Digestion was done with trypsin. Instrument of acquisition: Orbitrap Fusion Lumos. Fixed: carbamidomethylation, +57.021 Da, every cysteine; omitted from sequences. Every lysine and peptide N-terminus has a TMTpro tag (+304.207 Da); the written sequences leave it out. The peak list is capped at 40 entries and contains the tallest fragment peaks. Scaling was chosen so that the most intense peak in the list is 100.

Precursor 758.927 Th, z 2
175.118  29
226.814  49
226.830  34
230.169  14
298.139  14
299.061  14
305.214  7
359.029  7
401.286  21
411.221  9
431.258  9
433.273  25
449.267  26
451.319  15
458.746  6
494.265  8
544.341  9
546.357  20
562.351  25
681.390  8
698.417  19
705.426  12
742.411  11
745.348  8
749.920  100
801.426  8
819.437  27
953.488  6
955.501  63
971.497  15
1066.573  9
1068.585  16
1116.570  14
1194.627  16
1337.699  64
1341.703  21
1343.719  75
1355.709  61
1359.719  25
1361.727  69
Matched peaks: y1 +R = 175.118, y3 +LL = 401.286, y6 +PAE = 698.417, y8 +P[Oxidation]C = 971.497, b1 +Q = 433.273, b2 +L = 546.357, b4 +P[Oxidation]C = 819.437, b7 +PAE = 1116.570, y6-NH3 = 681.390, y8-H2O = 953.488, y9-H2O = 1066.573, b4-H2O = 801.426, prec-H2O²⁺ = 749.920, PAE internal = 298.139, PAEL internal = 411.221, tag ion = 305.214
Sequences that fit:
- QLP[Oxidation]CPAELLR (about even)
Neutral mass: 1515.839 Da